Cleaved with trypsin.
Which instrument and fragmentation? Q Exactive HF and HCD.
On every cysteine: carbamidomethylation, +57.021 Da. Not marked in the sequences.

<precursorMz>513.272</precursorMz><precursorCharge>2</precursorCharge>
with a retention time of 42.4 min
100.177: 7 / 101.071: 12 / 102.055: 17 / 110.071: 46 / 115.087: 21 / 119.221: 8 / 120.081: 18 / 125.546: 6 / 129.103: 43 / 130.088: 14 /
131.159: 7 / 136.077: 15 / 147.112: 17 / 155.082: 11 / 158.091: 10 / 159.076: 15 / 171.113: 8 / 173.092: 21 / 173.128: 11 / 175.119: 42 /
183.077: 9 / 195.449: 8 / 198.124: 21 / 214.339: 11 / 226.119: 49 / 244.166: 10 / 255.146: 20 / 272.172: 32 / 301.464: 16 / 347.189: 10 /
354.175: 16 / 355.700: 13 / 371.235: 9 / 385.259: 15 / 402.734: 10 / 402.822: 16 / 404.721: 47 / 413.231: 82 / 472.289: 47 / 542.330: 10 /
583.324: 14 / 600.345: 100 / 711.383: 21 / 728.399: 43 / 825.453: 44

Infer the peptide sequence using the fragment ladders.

The neutral mass calculated from the precursor m/z 513.272 and charge 2+ is 1024.529 Da.

Starting from water plus a proton (19.018), the y series reads from the C-terminus:
y1 175.119: +156.101 = R
y2 272.172: +97.053 = P
y3 385.259: +113.087 = L/I
y4 472.289: +87.030 = S
y5 600.345: +128.056 = Q
y6 728.399: +128.054 = Q
y7 825.453: +97.054 = P
Difference between MH+ and the last y ion: 200.08 = maybe A + E; order not shown

What the steps support is [200.08]PQQSLPR; they leave the rest open. L is written for L/I.

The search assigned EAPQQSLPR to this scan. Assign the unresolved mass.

EA weighs 200.080, for the gap of 200.08.
Total: 1024.530 Da calculated, 1024.529 Da from the precursor.

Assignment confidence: 99%
Labelled peaks: 101.07 = immonium Q | 102.06 = a1 | 158.09 = y1-NH3 | 173.09 = a2 | 175.12 = y1 | 183.08 = b2-H2O | 198.12 = internal PQ-CO | 226.12 = internal PQ | 255.15 = y2-NH3 | 272.17 = y2 | 354.18 = internal PQQ | 355.70 = y6-H2O(2+) | 385.26 = y3 | 404.72 = y7-NH3(2+) | 413.23 = y7(2+) | 472.29 = y4 | 583.32 = y5-NH3 | 600.35 = y5 | 711.38 = y6-NH3 | 728.40 = y6 | 825.45 = y7